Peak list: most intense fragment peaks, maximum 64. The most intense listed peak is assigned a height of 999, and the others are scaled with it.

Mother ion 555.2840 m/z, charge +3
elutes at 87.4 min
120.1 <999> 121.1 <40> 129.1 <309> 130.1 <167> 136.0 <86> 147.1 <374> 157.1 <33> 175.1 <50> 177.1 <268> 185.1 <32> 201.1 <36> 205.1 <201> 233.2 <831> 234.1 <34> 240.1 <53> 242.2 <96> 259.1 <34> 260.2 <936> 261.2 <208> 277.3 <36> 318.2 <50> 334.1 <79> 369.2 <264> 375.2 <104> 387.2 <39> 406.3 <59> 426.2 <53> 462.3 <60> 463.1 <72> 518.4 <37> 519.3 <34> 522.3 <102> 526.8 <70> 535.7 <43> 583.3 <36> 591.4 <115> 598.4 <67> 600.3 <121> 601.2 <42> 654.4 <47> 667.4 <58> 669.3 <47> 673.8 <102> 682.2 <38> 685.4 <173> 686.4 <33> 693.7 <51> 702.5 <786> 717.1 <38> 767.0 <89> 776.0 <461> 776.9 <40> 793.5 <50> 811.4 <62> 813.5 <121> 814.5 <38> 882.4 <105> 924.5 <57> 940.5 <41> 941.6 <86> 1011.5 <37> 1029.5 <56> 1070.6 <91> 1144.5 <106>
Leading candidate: LFGFEEQKYFDIK
Confidence in the match: 0.99
Next best: none
Mods: none
Elemental formula: C81H114N16O22
Monoisotopic mass: 1662.8294 Da
Error: +0.5 ppm
Matched intensity: 69%
Backbone bonds with an ion: 12 of 12
Annotation:
- Imm-F, 120.1
- y1-H2O, 129.1
- Imm-Y, 136.0
- y1, 147.1
- a2, 233.2
- y2-H2O, 242.2
- y2, 260.2
- b3, 318.2
- y3, 375.2
- b7++, 426.2
- y4, 522.3
- y8++, 535.7
- y9-H2O++, 591.4
- y9++, 600.3
- y5-H2O, 667.4
- y10++, 673.8
- y5, 685.4
- y5 isotope, 686.4
- y11++, 702.5
- y12-H2O++, 767.0
- y12++, 776.0
- y6, 813.5
- y6 isotope, 814.5
- y7-NH3, 924.5
- y7, 941.6
- y8, 1070.6

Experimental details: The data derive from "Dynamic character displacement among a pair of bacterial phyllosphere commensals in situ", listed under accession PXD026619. Organisms in this study: Rhizobium sp. Leaf68 and Sphingomonas sp. Leaf257. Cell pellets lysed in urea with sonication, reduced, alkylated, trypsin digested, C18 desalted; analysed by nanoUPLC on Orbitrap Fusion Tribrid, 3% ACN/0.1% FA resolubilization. The proteins had been digested by trypsin. Peptides were fragmented with HCD and the spectra were recorded on Orbitrap Fusion. The fragment scans are low resolution (about ±0.5 m/z).